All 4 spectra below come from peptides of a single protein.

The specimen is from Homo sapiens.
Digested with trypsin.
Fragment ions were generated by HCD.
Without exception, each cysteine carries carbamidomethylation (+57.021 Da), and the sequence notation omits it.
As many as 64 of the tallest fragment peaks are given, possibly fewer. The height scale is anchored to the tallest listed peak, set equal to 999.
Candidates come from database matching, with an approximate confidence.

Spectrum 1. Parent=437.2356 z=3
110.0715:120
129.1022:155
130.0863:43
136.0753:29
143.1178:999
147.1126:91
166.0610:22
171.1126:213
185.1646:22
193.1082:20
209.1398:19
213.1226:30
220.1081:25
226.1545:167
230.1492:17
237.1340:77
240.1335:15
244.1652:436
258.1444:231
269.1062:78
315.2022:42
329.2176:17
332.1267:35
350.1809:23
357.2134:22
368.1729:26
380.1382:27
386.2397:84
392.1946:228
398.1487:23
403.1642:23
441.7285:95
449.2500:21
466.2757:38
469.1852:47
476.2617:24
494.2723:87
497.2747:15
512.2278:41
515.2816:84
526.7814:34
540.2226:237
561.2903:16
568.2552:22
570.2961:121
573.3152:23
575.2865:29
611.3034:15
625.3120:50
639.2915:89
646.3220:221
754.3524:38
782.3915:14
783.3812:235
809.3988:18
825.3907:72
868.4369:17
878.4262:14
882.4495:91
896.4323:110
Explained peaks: [(147.1126, "y1 +K"), (244.1652, "y2 +P"), (315.2022, "y3 +A"), (386.2397, "y4 +A"), (515.2816, "y5 +Q[Deamidated]"), (646.3220, "y6 +M"), (783.3812, "y7 +H"), (392.1946, "y7^2"), (882.4495, "y8 +V"), (441.7285, "y8^2"), (526.7814, "y10^2 +GI"), (570.2961, "y11^2 +S"), (171.1126, "b2 +AV"), (258.1444, "b3 +S"), (129.1022, "y1-18"), (130.0863, "y1-17"), (226.1545, "y2-18"), (561.2903, "y11-18^2"), (240.1335, "b3-18"), (143.1178, "a2"), (230.1492, "a3"), (209.1398, "int VH-28"), (237.1340, "int VH"), (269.1062, "int HM"), (332.1267, "int MQ[Deamidated]A"), (357.2134, "int VSGI"), (368.1729, "int VHM"), (398.1487, "int HMQ[Deamidated]"), (403.1642, "int MQ[Deamidated]AA"), (469.1852, "int HMQ[Deamidated]A"), (110.0715, "Imm-H")]
Proposed peptide: AVSGIVHMQ[Deamidated]AAPK (near certain)

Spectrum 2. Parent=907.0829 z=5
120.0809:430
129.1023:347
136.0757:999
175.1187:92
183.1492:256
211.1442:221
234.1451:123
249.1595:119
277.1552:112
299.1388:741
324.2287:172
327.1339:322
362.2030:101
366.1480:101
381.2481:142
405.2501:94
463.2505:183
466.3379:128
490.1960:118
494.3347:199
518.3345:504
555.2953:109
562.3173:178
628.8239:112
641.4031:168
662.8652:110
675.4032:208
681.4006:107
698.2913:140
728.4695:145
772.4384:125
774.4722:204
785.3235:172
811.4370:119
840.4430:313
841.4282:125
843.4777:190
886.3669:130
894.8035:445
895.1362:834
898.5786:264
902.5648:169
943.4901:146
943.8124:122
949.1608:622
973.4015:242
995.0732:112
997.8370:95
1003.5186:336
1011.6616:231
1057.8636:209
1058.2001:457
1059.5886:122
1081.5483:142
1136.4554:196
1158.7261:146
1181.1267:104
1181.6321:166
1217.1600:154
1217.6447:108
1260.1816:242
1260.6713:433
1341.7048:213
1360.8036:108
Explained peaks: [(234.1451, "y2 +SK"), (362.2030, "y4 +GA"), (463.2505, "y5 +T"), (562.3173, "y6 +V"), (675.4032, "y7 +I"), (774.4722, "y8 +V"), (902.5648, "y9 +K"), (843.4777, "y16^2"), (995.0732, "y18^2 +FR"), (1059.5886, "y19^2 +E"), (1181.1267, "y21^2 +NE"), (811.4370, "y22^3 +A"), (1260.1816, "y23^2 +S"), (840.4430, "y23^3"), (1341.7048, "y24^2 +Y"), (894.8035, "y24^3"), (949.1608, "y25^3 +Y"), (1003.5186, "y26^3 +Y"), (1057.8636, "y27^3 +Y"), (1081.5483, "y28^3 +A"), (405.2501, "b3 +KYL"), (518.3345, "b4 +L"), (728.4695, "b6 +PI"), (898.5786, "b8 +LG"), (1011.6616, "b9 +L"), (1158.7261, "b10 +F"), (1360.8036, "b12 +MA"), (129.1023, "y1-18"), (183.1492, "int LP-28"), (211.1442, "int LP"), (249.1595, "int YL-28"), (277.1552, "int YL"), (299.1388, "int YY-28"), (324.2287, "int LLP"), (327.1339, "int YY"), (366.1480, "int MAY"), (381.2481, "int PILG"), (490.1960, "int YYY"), (494.3347, "int PILGL"), (641.4031, "int PILGLF"), (120.0809, "Imm-F"), (136.0757, "Imm-Y"), (895.1362, "y24^3 isotope"), (1058.2001, "y27^3 isotope"), (1181.6321, "y21^2 isotope")]
Proposed peptide: KYLLPILGLFMAYYYYSANEEFRPEMLQGKKVIVTGASK (near certain)

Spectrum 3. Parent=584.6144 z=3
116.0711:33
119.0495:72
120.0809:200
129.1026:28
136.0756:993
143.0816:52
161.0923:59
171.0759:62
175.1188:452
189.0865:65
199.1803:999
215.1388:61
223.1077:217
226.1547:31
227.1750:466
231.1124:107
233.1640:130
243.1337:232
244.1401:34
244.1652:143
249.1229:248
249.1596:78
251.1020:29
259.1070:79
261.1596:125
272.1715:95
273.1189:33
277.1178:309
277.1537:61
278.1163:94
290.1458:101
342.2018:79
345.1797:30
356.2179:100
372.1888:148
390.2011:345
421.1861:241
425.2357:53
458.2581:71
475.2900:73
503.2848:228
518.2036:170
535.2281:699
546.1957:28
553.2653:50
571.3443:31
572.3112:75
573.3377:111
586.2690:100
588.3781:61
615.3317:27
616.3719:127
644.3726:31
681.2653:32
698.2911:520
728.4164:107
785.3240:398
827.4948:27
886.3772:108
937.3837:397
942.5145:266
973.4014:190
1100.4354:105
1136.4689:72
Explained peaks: [(175.1188, "y1 +R"), (290.1458, "y2 +D"), (421.1861, "y3 +M"), (535.2281, "y4 +N"), (698.2911, "y5 +Y"), (785.3240, "y6 +S"), (886.3772, "y7 +T"), (973.4014, "y8 +S"), (1136.4689, "y9 +Y"), (227.1750, "b2 +IL"), (356.2179, "b3 +E"), (503.2848, "b4 +F"), (616.3719, "b5 +L"), (273.1189, "y2-17"), (518.2036, "y4-17"), (681.2653, "y5-17"), (199.1803, "a2"), (475.2900, "a4"), (588.3781, "a5"), (161.0923, "int ST-28"), (171.0759, "int ST-18"), (189.0865, "int ST"), (215.1388, "int LE-28"), (223.1077, "int YS-28"), (233.1640, "int FL-28"), (243.1337, "int LE"), (249.1229, "int EF-28"), (249.1596, "int LY-28"), (251.1020, "int YS"), (259.1070, "int EF-18"), (261.1596, "int FL"), (277.1178, "int EF"), (277.1537, "int LY"), (372.1888, "int LEF-18"), (390.2011, "int LEF"), (553.2653, "int EFLY"), (120.0809, "Imm-F"), (136.0756, "Imm-Y")]
Proposed peptide: ILEFLYSTSYNMDR (near certain)

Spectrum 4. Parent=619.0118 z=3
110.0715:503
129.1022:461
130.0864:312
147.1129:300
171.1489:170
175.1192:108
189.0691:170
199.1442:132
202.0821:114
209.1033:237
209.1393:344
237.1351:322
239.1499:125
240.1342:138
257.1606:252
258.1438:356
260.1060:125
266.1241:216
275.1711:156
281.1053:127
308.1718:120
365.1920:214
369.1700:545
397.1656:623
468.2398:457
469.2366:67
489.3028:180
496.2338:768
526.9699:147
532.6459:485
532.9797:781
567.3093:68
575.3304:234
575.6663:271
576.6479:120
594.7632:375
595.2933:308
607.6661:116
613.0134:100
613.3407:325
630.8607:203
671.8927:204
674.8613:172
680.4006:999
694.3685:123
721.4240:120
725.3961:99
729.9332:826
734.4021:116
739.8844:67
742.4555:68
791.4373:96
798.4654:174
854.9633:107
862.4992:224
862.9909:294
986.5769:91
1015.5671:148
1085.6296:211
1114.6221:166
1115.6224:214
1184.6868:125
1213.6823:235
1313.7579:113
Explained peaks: [(147.1129, "y1 +K"), (275.1711, "y2 +Q"), (489.3028, "y4 +TL"), (630.8607, "y11^2"), (680.4006, "y12^2 +V"), (729.9332, "y13^2 +V"), (798.4654, "y14^2 +H"), (532.6459, "y14^3"), (862.4992, "y16^2 +GA"), (575.3304, "y16^3"), (189.0691, "b2 +MG"), (260.1060, "b3 +A"), (397.1656, "b4 +H"), (496.2338, "b5 +V"), (694.3685, "b7 +VV"), (854.9633, "b16^2"), (129.1022, "y1-18"), (130.0864, "y1-17"), (257.1606, "y2-18"), (258.1438, "y2-17"), (671.8927, "y12-17^2"), (721.4240, "y13-17^2"), (674.8613, "b13-18^2"), (369.1700, "a4"), (468.2398, "a5"), (613.0134, "precursor-18^3"), (613.3407, "precursor-17^3"), (171.1489, "int VV-28"), (199.1442, "int VV"), (209.1033, "int AH"), (209.1393, "int HV-28"), (237.1351, "int HV"), (266.1241, "int GAH"), (308.1718, "int AHV"), (365.1920, "int GAHV"), (110.0715, "Imm-H"), (532.9797, "y14^3 isotope"), (575.6663, "y16^3 isotope")]
Proposed peptide: MGAHVVVTARSKETLQK (near certain)

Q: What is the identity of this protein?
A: 11-beta-hydroxysteroid dehydrogenase 1 (HSD11B1, P28845).

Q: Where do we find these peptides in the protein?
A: KYLLPILGLFMAYYYYSANEEFRPEMLQGKKVIVTGASK (6-44), MGAHVVVTARSKETLQK (57-73), AVSGIVHMQAAPK (226-238), ILEFLYSTSYNMDR (275-288).

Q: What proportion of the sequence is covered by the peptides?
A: They cover 28% of the protein, 83 of its 292 residues.